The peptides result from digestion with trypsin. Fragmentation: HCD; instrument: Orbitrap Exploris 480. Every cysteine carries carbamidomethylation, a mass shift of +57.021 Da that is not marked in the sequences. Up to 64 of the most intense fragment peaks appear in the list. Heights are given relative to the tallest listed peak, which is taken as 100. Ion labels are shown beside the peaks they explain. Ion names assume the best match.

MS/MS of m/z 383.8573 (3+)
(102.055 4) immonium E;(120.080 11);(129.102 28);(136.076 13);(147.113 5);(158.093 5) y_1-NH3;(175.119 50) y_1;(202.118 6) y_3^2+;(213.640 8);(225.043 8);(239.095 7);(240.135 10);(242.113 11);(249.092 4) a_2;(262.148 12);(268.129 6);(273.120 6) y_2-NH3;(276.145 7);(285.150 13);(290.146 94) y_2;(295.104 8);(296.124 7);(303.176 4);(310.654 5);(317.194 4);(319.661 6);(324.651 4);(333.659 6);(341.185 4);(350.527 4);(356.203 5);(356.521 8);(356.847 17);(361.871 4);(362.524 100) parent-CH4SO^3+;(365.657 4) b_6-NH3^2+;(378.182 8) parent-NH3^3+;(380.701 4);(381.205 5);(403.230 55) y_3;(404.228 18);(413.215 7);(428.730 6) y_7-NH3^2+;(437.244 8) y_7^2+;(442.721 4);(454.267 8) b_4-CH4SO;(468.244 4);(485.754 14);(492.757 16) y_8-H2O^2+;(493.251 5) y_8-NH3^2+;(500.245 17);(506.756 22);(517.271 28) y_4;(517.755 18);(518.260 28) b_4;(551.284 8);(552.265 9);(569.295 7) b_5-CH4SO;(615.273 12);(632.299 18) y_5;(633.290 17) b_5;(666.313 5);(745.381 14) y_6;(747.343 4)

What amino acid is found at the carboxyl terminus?
Arginine (R).

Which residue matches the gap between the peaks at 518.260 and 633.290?
A residue mass of 115.027, that of aspartate (D), matches the observed gap of 115.030.

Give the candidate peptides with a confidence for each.
M(ox)EKIDNLDR (very high, 99%)